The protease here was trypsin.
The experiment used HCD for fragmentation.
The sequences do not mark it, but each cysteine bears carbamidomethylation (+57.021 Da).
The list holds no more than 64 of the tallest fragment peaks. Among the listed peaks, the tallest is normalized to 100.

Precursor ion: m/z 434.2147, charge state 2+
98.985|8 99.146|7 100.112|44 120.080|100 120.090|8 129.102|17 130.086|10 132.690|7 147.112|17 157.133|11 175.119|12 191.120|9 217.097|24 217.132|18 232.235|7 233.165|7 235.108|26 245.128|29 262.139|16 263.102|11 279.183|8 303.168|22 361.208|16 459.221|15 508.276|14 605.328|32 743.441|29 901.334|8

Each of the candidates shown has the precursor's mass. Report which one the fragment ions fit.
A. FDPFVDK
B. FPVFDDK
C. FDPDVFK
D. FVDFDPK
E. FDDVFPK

Answer: A
Looking at matched b and y ions, we get 7 for A, 3 for B, 5 for C, 1 for D and 4 for E.

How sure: 0.99
Explained peaks:
120.08  Imm-F
129.10  y1-H2O
130.09  y1-NH3
147.11  y1
217.13  internal PF-CO
235.11  a2
245.13  internal PF
262.14  y2
263.10  b2
303.17  y5^2
361.21  y3
459.22  internal DPFV
508.28  y4
605.33  y5